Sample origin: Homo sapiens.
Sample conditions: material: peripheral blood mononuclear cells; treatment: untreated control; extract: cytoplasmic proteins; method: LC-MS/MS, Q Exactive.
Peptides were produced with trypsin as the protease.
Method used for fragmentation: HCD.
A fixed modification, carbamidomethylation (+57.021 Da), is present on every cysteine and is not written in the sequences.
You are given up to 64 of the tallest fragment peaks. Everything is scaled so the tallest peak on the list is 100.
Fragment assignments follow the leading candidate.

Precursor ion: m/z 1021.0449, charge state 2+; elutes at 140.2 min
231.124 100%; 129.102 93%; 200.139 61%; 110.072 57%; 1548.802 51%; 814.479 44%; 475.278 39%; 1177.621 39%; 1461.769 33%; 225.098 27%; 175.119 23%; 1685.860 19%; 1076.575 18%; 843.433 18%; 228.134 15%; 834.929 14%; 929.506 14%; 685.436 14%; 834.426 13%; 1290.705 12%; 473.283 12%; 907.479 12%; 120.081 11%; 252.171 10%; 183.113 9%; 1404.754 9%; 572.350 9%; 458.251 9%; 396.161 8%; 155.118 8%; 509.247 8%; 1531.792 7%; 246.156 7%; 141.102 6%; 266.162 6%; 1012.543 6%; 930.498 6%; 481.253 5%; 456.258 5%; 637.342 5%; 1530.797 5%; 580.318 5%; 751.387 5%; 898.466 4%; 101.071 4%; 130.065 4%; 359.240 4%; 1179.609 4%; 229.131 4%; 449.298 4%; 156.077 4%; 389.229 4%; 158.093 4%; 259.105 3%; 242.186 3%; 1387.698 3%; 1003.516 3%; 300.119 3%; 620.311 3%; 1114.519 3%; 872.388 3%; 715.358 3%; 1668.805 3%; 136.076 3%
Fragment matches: 110.072 imm H, 120.081 imm F, 158.093 y1-17, 175.119 y1, 200.139 a2, 225.098 internal HS, 228.134 b2, 229.131 y2-17, 242.186 internal IK, 246.156 y2, 259.105 internal SGN, 266.162 internal KH, 359.240 y3, 396.161 internal HSGN, 456.258 y4-17, 473.283 y4, 475.278 b4-18, 572.350 y5, 580.318 b5, 620.311 b6-17, 637.342 b6, 685.436 y6, 751.387 b7, 814.479 y7, 834.426 y15-18^2, 834.929 y15-18^2+i, 843.433 y15^2, 898.466 b16^2, 907.479 y16^2, 929.506 y8, 1076.575 y9, 1177.621 y10, 1290.705 y11, 1404.754 y12, 1461.769 y13, 1530.797 y14-18, 1531.792 y14-18+i, 1548.802 y14, 1685.860 y15
Peptide call: NIKHSGNITFDEIVNIAR
Confidence in the match: almost certain, 99%
Elemental formula: C89H145N27O28
Monoisotopic mass: 2040.0752 Da
Precursor error: +0.0 ppm
Share of listed intensity explained: 68%
Bonds covered: 16 of 17
Protein match: Large ribosomal subunit protein uL11 (RPL12, P30050)
Order not fixed by the main ion series: N1-I2